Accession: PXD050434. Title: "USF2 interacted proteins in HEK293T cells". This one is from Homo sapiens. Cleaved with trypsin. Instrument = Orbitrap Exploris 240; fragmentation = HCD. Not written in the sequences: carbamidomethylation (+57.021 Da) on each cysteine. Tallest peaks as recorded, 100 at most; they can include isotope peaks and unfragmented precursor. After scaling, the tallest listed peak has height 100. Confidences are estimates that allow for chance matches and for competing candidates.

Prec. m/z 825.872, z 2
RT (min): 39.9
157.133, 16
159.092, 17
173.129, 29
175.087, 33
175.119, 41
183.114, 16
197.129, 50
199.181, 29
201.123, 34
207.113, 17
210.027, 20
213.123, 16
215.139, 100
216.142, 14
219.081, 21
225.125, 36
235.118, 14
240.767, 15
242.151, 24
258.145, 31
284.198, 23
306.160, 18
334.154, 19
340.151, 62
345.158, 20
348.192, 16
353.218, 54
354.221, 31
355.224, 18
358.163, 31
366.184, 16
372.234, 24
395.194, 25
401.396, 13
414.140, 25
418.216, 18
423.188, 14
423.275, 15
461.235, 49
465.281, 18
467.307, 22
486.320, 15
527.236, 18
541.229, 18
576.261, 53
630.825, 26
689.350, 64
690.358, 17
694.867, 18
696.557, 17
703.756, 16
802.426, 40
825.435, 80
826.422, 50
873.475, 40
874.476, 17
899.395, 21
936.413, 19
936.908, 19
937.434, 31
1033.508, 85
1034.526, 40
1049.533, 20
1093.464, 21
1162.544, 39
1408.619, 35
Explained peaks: a(2) (215.139); y(9) (1033.508); y(6) (689.350); b(3)-18 (340.151); y(5) (576.261); y(4) (461.235); y(7) (802.426); y(8) (873.475); y(10) (1162.544); b(2)-18 (225.125); y(12) (1408.619); b(3) (358.163); y(2)-17 (258.145); y(8) isotope (874.476); y(6) isotope (690.358); a(2) isotope (216.142)
Peptide matches:
* ELDMECALLDGEQK | very high
Mods: only the fixed ones
Theoretical neutral mass: 1649.7277 Da
Backbone bonds with an ion: 9 of 13
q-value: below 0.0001
From protein: Pleckstrin homology-like domain family B member 2 (PHLDB2, Q86SQ0)
Residues the ladder does not order: E1-L2, G11-K14